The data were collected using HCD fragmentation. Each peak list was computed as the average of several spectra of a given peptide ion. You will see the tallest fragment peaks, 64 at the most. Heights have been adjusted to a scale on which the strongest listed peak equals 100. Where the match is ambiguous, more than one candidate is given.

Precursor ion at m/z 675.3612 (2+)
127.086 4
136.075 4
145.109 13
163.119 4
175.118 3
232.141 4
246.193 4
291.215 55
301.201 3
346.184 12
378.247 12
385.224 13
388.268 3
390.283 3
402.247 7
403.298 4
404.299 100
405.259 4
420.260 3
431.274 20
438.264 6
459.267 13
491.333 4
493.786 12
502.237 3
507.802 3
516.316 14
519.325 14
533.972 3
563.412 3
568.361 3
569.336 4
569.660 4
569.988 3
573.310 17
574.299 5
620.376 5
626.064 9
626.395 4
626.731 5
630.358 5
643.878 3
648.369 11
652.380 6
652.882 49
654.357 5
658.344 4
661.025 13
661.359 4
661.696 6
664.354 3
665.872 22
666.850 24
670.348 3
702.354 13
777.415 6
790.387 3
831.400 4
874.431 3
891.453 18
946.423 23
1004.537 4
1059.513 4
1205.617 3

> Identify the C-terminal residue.
Lysine (K)

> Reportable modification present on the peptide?
The answer is yes: an iTRAQ 4-plex tag on the N-terminus and an iTRAQ 4-plex tag on K9.

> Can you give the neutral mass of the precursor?
The expression (m/z − 1.00728) × 2 evaluates to 1348.708 Da.

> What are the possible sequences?
[iTRAQ4plex]-SNINEEDIK[iTRAQ4plex]
Conf.: very high, 99%
Alternatives: none close

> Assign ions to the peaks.
intact tag	145.109
b1	232.141
y1	291.215
b2	346.184
y2	404.299
a3	431.274
b3	459.267
y3	519.325
b4	573.310
y4-H2O	630.358
y4	648.369
parent-NH3²⁺	666.850
b5	702.354
y5	777.415
b6	831.400
y6-NH3	874.431
y6	891.453
b7	946.423
y7	1004.537
b8	1059.513